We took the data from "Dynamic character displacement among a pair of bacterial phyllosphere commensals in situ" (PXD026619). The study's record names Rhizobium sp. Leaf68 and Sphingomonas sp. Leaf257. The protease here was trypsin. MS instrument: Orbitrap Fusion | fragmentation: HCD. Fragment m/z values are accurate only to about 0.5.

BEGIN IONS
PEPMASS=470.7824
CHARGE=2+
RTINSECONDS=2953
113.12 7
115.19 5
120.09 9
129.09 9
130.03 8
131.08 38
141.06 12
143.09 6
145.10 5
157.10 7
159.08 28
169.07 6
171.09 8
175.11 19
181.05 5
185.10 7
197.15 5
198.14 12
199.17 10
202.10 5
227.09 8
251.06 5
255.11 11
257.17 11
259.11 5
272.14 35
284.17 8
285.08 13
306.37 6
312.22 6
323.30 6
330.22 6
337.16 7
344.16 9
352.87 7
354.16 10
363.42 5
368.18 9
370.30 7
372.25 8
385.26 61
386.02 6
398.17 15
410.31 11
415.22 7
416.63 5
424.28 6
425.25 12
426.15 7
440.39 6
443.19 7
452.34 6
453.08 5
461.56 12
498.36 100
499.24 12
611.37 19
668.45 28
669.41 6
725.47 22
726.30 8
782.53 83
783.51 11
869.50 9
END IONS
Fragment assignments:
y1 175.11
y2 272.14
y3 385.26
y4 498.36
y5 611.37
y5++ 306.37
y6 668.45
y7 725.47
y7++ 363.42
y8 782.53
y9 869.50
b2 159.08
b5 330.22
b6 443.19
b8 669.41
y1-H2O 157.10
y3-NH3 368.18
b2-H2O 141.06
b3-H2O 198.14
b5-H2O 312.22
b6-H2O 425.25
a2 131.08
a6 415.22
b4-H2O or y2-NH3 255.11
y4 iso1 499.24
y7 iso1 726.30
y8 iso1 783.51
Assignment: ASGGGLILPR
Posterior probability: 50%
Runners-up: ASGGGLLLPR (confidence 50%)
Mass alone cannot separate the I and L versions.
Neutral mass: 939.550 Da